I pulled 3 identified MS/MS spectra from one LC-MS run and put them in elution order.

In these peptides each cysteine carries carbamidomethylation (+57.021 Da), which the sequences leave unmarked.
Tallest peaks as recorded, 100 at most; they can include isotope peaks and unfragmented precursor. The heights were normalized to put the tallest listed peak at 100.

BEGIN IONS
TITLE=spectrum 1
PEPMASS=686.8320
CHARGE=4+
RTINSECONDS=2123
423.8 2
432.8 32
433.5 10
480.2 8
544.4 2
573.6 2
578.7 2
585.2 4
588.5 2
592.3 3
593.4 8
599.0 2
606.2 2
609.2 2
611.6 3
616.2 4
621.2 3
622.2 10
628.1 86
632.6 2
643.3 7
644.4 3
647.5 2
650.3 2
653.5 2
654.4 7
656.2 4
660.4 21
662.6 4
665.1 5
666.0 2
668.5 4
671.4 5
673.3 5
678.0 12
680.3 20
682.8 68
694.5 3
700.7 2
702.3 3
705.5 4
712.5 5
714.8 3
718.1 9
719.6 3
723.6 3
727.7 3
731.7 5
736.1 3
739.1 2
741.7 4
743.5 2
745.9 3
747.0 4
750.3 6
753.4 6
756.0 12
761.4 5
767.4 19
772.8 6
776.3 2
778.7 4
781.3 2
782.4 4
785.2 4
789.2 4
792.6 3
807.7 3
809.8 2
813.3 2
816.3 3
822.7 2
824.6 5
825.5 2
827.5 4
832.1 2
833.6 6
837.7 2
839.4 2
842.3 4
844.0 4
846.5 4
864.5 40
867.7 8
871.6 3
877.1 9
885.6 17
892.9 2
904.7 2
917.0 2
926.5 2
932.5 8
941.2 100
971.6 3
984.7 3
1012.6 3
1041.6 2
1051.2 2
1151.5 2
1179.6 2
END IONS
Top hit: SYERESMERPQKGSSKPSSLSMSR
Certainty: confident
Fragment matches: 432.8 -> y8++; 480.2 -> y4; 593.4 -> y5; 628.1 -> b16+++; 660.4 -> b17+++; 680.3 -> y6; 718.1 -> b19+++; 756.0 -> b20+++; 767.4 -> y7; 864.5 -> y8; 877.1 -> b15++; 941.2 -> b16++

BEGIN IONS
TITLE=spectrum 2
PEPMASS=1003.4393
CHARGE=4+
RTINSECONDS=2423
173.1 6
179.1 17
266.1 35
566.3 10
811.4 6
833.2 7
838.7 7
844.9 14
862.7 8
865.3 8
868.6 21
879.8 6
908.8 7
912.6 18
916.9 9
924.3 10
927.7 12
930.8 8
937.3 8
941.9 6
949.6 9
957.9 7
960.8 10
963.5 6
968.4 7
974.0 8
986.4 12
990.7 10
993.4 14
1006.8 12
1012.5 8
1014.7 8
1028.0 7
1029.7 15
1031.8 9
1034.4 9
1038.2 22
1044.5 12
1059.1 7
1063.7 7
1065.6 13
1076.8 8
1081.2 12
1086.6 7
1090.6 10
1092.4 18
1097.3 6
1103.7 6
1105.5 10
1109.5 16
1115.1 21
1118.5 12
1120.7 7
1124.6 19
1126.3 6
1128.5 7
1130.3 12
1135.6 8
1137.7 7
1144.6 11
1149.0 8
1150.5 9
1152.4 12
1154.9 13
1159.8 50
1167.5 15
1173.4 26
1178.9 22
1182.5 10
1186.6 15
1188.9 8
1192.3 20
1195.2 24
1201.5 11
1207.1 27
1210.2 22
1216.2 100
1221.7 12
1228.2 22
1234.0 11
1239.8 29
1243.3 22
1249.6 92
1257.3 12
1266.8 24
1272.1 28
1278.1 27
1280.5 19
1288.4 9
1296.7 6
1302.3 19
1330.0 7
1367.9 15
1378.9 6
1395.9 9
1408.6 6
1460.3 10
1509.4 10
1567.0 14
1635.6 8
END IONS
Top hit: TASLTSAGSVDGSRPRACTHSESSEAMGQVNHTM(ox)EVSC
Certainty: confident
Fragment matches: 173.1 -> b2; 179.1 -> y1; 266.1 -> y2; 844.9 -> b25+++; 868.6 -> b26+++; 974.0 -> b29+++; 990.7 -> b11; 993.4 -> y8; 1006.8 -> b20++ or b30+++; 1092.4 -> y9; 1115.1 -> b22++; 1173.4 -> b34+++; 1216.2 -> b35+++; 1249.6 -> b36+++; 1266.8 -> b25++; 1280.5 -> y36+++; 1302.3 -> b26++; 1367.9 -> b27++; 1408.6 -> y12; 1460.3 -> b29++; 1567.0 -> b31++; 1635.6 -> b32++

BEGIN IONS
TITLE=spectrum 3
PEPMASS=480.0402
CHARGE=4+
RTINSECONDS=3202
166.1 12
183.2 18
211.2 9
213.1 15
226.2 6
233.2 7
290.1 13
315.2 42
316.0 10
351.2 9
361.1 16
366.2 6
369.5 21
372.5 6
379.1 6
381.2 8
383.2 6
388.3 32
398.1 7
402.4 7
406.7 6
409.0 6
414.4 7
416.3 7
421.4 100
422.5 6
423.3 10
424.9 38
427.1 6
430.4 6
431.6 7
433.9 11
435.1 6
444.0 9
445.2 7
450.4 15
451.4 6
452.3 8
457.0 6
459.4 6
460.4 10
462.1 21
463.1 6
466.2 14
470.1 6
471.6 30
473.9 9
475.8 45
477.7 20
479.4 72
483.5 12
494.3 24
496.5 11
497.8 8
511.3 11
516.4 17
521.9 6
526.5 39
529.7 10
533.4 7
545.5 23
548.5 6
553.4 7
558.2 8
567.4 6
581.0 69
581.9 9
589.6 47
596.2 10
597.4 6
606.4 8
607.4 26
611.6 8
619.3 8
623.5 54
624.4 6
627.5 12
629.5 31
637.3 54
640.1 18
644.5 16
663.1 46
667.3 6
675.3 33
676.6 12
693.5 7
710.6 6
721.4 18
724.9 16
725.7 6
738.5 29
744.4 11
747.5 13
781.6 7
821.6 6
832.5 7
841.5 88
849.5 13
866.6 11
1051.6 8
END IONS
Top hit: QLRLINQPLPDLKNVR
Certainty: confident
Fragment matches: 315.2 -> y5++; 381.2 -> b3-NH3; 388.3 -> y3; 421.4 -> y7++; 433.9 -> b7++; 475.8 -> precursor-H2O++++; 477.7 -> y8++; 494.3 -> b4-NH3; 511.3 -> b4; 516.4 -> y4; 526.5 -> y9++; 606.4 -> b5-H2O; 607.4 -> b5-NH3; 629.5 -> y5; 721.4 -> b6-NH3; 738.5 -> b6; 744.4 -> y6; 841.5 -> y7; 849.5 -> b7-NH3; 866.6 -> b7; 1051.6 -> y9

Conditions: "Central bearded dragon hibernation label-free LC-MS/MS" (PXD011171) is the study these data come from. Taxon: Pogona vitticeps. The peptides result from digestion with trypsin. MS used: Orbitrap Fusion Lumos. Fragment m/z values are accurate only to about 0.5.